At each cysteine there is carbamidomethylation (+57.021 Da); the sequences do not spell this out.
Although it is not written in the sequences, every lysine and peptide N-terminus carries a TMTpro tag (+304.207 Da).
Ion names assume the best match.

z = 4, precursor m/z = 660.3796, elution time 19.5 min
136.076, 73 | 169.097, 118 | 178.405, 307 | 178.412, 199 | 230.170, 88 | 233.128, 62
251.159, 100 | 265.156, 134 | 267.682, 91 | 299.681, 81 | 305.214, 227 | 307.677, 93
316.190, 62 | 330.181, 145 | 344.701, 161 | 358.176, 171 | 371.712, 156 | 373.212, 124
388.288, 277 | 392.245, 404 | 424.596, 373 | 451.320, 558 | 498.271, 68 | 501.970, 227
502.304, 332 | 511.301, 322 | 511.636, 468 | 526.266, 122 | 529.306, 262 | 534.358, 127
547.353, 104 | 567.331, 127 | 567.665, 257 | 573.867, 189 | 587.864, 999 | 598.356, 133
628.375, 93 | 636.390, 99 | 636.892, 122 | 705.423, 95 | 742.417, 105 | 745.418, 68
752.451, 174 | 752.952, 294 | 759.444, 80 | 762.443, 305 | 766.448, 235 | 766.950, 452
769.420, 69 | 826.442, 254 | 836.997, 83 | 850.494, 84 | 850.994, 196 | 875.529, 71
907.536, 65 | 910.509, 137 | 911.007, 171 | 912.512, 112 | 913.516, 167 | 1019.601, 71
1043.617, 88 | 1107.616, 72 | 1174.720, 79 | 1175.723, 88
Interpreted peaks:
* 136.076 = Imm-Y
* 169.097 = internal-PA
* 265.156 = b2++
* 267.682 = y2-CH4SO++
* 299.681 = y2++
* 305.214 = intact tag
* 358.176 = internal-PPY
* 371.712 = b4++
* 392.245 = b1
* 424.596 = b6+++
* 451.320 = y1
* 511.301 = b8+++
* 511.636 = b8+++ M+1
* 526.266 = internal-PPYPA
* 529.306 = b2
* 534.358 = y2-CH4SO
* 547.353 = internal-NK
* 567.331 = b10+++
* 567.665 = b10+++ M+1
* 587.864 = b5++
* 598.356 = y2
* 628.375 = b3
* 636.390 = b6++
* 636.892 = b6++ M+1
* 705.423 = y4-CH4SO
* 742.417 = b4
* 762.443 = y5-CH4SO
* 766.448 = b8++
* 769.420 = y4
* 826.442 = y5
* 850.494 = b10++
* 875.529 = y6-CH4SO
* 1043.617 = y8-CH4SO
* 1107.616 = y8
* 1174.720 = b5
* 1175.723 = b5 M+1
Interpretation: SHVNKPPYPALGGNM[+15.9949]K (99%)
Formula: C100[13C]21H195N25[15N]6O31S
Mass error: +0.4 ppm
Explained intensity: 61%
Bond coverage: 12 of 15
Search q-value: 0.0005
Source protein: Plastin-1 (PLS1, Q14651)
Protein's organism: Homo sapiens
Observed mass: 2637.489 Da

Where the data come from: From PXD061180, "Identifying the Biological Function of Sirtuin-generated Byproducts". Sample origin: Homo sapiens. Sample details: strain: HCT116; material: cell lysate; extract: soluble fraction after 48-58 °C heat gradient; multiplexed treatments: water control, O-acetyl-ADP-ribose, ADP-ribose, nicotinamide, NAD, AMP (1 mM each). For digestion, trypsin was used. Instrument: Orbitrap Fusion Lumos (fragmentation by HCD).